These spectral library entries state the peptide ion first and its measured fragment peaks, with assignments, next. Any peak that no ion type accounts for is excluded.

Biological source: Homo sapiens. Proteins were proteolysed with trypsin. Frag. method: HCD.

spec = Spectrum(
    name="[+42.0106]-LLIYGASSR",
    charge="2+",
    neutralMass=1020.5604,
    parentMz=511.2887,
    peaks=[(128.107, 584, "a1+"), (136.076, 98, "imm. Y"), (175.120, 98, "y1+"), (241.192, 715, "a2+"), (251.176, 65, "b2-H2O+"), (269.186, 491, "b2+"), (382.270, 44, "b3+"), (420.220, 44, "y4+"), (477.242, 399, "y5+"), (640.305, 999, "y6+"), (753.390, 849, "y7+"), (866.473, 141, "y8+")]
)
Confidence: secure